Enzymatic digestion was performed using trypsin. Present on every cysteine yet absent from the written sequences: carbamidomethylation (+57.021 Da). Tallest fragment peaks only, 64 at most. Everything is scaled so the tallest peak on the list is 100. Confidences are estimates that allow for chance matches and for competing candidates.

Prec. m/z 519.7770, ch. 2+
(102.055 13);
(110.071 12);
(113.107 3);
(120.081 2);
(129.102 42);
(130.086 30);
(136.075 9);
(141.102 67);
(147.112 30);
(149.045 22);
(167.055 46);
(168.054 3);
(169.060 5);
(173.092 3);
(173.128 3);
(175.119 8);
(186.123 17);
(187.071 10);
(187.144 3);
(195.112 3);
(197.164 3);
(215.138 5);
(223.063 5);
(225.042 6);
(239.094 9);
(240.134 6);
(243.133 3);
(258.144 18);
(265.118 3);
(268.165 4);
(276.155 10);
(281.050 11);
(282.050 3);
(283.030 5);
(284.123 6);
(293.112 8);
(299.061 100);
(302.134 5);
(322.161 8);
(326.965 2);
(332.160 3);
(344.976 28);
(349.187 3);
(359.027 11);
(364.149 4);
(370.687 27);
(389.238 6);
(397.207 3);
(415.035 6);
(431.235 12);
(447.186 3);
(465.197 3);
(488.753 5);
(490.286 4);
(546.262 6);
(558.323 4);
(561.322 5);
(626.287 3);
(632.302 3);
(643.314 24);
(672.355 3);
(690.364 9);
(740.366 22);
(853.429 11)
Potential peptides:
1. KGYMVRER [0.50]
Neutral mass: 1037.539 Da
Ion assignments:
  186.123 b2
  102.055 E immonium
  853.429 y6
  136.075 Y immonium
  690.364 y5
  175.119 y1
  349.187 b3
  672.355 y5-H2O
  332.160 b3-NH3